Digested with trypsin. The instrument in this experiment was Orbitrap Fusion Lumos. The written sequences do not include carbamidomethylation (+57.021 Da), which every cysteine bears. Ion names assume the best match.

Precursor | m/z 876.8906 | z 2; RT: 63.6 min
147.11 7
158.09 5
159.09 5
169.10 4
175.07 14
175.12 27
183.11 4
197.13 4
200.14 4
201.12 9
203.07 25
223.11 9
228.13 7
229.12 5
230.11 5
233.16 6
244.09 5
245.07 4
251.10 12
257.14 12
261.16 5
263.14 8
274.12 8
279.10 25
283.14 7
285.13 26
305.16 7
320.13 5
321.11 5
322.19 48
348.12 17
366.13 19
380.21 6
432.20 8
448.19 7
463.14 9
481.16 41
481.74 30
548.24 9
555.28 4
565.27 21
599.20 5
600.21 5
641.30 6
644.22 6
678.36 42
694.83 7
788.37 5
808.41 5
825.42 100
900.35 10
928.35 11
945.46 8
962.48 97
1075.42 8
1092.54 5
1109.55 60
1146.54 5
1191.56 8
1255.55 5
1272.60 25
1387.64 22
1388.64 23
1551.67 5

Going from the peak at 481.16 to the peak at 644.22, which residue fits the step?
Between the peaks lies a gap of 163.06, matching tyrosine (Y), for which the residue mass is 163.06.

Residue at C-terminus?
Arginine (R).

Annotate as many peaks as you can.
| m/z | ion |
|---|---|
| 175.12 | y1+ +R |
| 322.19 | y2+ +F |
| 565.27 | y4+ +NE |
| 678.36 | y5+ +L |
| 825.42 | y6+ +F |
| 962.48 | y7+ +H |
| 481.74 | y7++ |
| 1109.55 | y8+ +F |
| 555.28 | y8++ |
| 1272.60 | y9+ +Y |
| 1387.64 | y10+ +D |
| 203.07 | b2+ +DS |
| 366.13 | b3+ +Y |
| 481.16 | b4+ +D |
| 644.22 | b5+ +Y |
| 928.35 | b7+ +FH |
| 1075.42 | b8+ +F |
| 158.09 | y1-NH3+ |
| 305.16 | y2-NH3+ |
| 548.24 | y4-NH3+ |
| 945.46 | y7-NH3+ |
| 348.12 | b3-H2O+ |
| 463.14 | b4-H2O+ |
| 175.07 | a2+ |
| 900.35 | a7+ |
| 200.14 | int LN-CO |
| 223.11 | int SY-CO |
| 228.13 | int LN |
| 233.16 | int FL-CO |
| 244.09 | int NE |
| 251.10 | int SY |
| 257.14 | int FH-CO |
| 261.16 | int FL |
| 279.10 | int YD |
| 285.13 | int FH |
| 432.20 | int FHF |
| 448.19 | int YFH |
| 1388.64 | y10+ isotope |

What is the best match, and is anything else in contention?
DSYDYFHFLNEFR
Conf.: 99%

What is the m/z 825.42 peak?
m/z 825.42 is identified as y6+, representing the last 6 residues (FLNEFR), charge 1+.

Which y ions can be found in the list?
y1, y2, y4, y5, y6, y7, y8, y9 and y10.

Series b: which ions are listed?
b2, b3, b4, b5, b7 and b8.

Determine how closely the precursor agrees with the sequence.
Calculated m/z: 876.8863; error: +4.9 ppm.